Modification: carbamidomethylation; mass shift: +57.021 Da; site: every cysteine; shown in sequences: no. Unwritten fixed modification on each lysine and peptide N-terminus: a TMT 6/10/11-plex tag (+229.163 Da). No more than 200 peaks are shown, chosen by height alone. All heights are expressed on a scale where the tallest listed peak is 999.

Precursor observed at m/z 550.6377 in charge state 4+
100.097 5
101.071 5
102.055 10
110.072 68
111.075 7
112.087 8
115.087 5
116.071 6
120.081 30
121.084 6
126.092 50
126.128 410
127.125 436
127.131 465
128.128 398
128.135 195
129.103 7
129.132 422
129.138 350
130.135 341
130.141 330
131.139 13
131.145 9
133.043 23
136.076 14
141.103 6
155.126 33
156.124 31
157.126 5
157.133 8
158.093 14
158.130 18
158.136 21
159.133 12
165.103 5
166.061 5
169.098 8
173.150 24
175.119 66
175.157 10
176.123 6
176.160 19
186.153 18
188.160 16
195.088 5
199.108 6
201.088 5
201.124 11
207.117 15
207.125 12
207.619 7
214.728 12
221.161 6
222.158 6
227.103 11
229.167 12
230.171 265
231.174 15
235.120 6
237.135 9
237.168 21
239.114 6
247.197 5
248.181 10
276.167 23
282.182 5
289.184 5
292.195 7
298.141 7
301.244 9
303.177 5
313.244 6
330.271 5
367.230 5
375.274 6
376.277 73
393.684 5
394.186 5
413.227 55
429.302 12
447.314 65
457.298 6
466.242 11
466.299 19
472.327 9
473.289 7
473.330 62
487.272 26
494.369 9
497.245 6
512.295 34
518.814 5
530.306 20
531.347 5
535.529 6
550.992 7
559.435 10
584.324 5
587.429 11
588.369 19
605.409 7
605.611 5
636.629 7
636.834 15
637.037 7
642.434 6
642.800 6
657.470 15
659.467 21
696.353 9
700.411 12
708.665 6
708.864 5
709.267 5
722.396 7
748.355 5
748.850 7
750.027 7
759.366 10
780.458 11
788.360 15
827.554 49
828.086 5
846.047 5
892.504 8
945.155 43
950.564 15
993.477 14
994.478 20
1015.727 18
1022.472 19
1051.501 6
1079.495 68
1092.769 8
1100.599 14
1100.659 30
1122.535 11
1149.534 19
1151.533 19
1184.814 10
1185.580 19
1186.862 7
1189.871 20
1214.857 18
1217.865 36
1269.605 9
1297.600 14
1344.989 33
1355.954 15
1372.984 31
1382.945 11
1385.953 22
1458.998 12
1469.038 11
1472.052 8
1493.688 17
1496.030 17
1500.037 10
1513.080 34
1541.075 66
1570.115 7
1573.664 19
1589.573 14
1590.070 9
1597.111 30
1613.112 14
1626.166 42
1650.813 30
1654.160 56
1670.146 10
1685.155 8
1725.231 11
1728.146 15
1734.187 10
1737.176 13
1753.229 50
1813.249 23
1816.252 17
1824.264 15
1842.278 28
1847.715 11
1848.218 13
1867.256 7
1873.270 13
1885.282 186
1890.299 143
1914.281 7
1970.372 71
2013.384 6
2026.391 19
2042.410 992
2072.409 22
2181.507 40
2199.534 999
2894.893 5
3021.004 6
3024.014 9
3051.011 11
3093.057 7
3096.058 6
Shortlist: {"KAKKPALVAK": 0.90}
Molecular formula: C89[13C]20H192N19[15N]5O21 | Monoisotopic mass: 2198.5217 Da | Explained intensity: 59% | Bonds covered: 7 of 9 | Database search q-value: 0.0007 | Measured neutral mass: 2198.522 Da | Order not shown by the fragments: A2-K3, P5-A6
Assignments: precursor (2199.53), reporter ion (127.13), reporter ion (127.13), reporter ion (129.13), reporter ion (126.13), reporter ion (128.13), reporter ion (129.14), reporter ion (130.14), reporter ion (130.14), tag ion (230.17), reporter ion (128.14), y1 (376.28), b6 (1541.08), y2 (447.31), b7 (1654.16), b8 (1753.23), y6 (827.55), a7 (1626.17), a6 (1513.08), a4 (1344.99), b4 (1372.98), y4 (659.47), b3 (1015.73), tag ion isotope (231.17), b4-NH3 (1355.95), b9 (1824.26), y9 (1613.11), reporter ion (131.14), y2-H2O (429.30), a8 (1725.23), b1 (587.43), a1 (559.44), y7 (1184.81), reporter ion (131.15), y4-NH3 (642.43)

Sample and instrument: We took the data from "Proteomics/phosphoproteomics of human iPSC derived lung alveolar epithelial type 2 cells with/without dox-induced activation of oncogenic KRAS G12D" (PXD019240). The sample material stems from Homo sapiens. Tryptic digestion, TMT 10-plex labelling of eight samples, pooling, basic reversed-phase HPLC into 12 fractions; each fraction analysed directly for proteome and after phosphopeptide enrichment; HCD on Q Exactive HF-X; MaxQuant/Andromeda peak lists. Experimental condition: strain: iPSC line with NKX2-1 GFP and SFTPC tdTomato reporters; material: iPSC-derived alveolar epithelial type 2 cells; genotype: doxycycline-inducible KRAS G12D in AAVS1; extract: whole proteome; tmt mix: doxycycline vs vehicle. Protease for the digest: trypsin. MS instrument: Q Exactive HF-X. The peak lists were processed by MaxQuant, which moves fragments of known charge to their 1+ m/z.